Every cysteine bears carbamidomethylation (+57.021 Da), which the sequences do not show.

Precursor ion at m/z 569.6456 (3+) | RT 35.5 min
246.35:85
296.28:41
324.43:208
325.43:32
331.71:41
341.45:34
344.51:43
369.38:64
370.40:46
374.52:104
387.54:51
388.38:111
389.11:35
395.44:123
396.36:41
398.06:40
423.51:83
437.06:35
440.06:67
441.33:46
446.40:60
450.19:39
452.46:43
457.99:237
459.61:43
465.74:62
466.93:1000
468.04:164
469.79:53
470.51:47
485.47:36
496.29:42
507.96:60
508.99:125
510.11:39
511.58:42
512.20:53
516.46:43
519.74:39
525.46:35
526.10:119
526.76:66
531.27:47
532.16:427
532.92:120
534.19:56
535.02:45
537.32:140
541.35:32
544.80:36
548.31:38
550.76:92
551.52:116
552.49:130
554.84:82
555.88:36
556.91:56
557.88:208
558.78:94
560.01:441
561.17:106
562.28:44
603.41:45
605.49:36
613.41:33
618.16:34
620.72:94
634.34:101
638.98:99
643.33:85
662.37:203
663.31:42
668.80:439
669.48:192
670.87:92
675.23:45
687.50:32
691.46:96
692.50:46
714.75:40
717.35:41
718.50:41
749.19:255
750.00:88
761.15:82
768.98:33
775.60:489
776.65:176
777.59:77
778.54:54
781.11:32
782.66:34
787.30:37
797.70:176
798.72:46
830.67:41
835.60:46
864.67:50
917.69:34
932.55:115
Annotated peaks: 388.38 b_7 2+, 466.93 y_11 2+, 508.99 b_10 2+, 532.16 y_17 3+, 537.32 b_11 2+ or a_5, 620.72 y_14 2+, 634.34 y_7, 662.37 b_6, 663.31 b_6 M+1, 691.46 y_8, 692.50 y_8 M+1, 749.19 y_16 2+, 775.60 b_7, 776.65 b_7 M+1, 797.70 y_17 2+, 932.55 y_11
Match: LPSR[Methyl]PPLPGSGGSQSGAK (strong, 85%); else other (very weak, 15%)
PTMs: methylation on R4
Formula: C73H123N23O24
Precursor error: +2.2 ppm
Explained intensity: 37%
Backbone bonds with an ion: 7 of 17
Protein match: Protein phosphatase methylesterase 1 (Ppme1, Q8BVQ5)
Residues: 13-30
Residues the ladder does not order: S3-R4, P8-S10, G12-K18

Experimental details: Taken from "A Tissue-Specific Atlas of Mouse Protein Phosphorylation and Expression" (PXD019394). Sample: Mus musculus. Experimental condition: run type: fraction series; material: brain; extract: whole proteome, in-gel tryptic digest; fraction: 8. Proteolysis was carried out with trypsin. Run on LTQ Orbitrap, fragmented with CID. MS2 resolution: low (0.5 m/z tolerance).